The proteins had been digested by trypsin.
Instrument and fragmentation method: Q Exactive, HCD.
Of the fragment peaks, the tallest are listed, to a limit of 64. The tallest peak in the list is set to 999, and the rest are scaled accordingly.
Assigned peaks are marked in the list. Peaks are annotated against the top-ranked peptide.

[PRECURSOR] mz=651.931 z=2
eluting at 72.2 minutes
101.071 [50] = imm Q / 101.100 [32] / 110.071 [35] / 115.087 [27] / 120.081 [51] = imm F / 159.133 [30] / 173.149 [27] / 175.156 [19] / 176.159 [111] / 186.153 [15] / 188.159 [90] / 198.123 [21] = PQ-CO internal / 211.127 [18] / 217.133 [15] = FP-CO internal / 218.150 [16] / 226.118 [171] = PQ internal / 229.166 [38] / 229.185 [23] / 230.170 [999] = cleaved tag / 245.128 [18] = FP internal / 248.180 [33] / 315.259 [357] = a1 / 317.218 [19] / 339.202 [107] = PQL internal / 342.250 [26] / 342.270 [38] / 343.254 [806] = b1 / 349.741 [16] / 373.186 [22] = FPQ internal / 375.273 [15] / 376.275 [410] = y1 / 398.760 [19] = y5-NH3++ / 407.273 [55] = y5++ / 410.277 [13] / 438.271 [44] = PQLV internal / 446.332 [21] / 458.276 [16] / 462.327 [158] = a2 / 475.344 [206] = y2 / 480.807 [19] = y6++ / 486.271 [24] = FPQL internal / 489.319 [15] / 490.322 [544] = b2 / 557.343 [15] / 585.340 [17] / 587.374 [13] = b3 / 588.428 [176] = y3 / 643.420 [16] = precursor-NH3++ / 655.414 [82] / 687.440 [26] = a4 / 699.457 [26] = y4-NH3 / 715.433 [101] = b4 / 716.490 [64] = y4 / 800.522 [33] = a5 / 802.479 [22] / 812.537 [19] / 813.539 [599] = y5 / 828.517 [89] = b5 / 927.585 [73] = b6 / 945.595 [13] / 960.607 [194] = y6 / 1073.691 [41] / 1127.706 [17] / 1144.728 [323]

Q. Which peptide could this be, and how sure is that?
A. [TMT6plex]-LFPQLVK[TMT6plex] 99%

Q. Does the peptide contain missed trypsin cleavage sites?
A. No site was missed.

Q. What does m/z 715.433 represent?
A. The peak at m/z 715.433 belongs to b4, i.e. the first 4 residues (LFPQ), charge 1+.

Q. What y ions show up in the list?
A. y1, y2, y3, y4, y5 and y6.

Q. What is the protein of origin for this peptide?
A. Fructose-bisphosphate aldolase (ALDOB, A0A669CWB8), residues 148 to 154.